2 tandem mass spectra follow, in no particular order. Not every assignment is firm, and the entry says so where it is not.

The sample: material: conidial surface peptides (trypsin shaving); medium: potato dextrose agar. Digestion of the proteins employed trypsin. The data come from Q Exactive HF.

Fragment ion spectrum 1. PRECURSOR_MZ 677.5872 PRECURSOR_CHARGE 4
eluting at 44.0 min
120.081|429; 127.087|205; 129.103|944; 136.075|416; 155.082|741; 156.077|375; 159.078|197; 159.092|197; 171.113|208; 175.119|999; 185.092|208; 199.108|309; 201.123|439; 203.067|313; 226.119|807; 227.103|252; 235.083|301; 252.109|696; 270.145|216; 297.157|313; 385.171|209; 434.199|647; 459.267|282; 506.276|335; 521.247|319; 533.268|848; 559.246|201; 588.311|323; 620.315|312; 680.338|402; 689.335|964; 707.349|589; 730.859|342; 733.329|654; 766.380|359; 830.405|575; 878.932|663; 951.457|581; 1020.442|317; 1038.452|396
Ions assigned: 175.119 = y1, 459.267 = y5, 588.311 = y6, 680.338 = y14++, 730.859 = y15++, 766.380 = y16++, 830.405 = y18++, 878.932 = y19++, 252.109 = b2, 521.247 = b5, 620.315 = b6, 707.349 = b7, 235.083 = b2-NH3, 689.335 = b7-H2O, 127.087 = PG-CO internal, 155.082 = PG internal, 159.078 = TG internal, 171.113 = AV internal, 185.092 = SP internal, 199.108 = PT internal, 226.119 = PGA internal, 270.145 = PTA internal, 297.157 = PGAA internal, 120.081 = immonium F
Peptide: NHPTAVSPFPGAATGSGGEIRDEGAVGR - probable
Monoisotopic mass: 2706.3110 Da
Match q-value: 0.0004
Specificity: one end was not made by the enzyme
Stretches of unproven order: N1-H2, P3-A5, P8-F9, G11-A12, G15-D22, G24-G27

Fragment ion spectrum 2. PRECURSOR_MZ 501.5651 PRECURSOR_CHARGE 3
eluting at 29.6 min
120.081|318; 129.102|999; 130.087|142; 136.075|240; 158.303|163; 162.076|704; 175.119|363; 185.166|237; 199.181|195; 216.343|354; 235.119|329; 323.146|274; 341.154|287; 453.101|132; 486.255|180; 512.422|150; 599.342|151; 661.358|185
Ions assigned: 486.255 = b4, 599.342 = b5, 235.119 = b4-NH3++
Peptide: KLEDLSPSTHNM[Oxidation]D - possible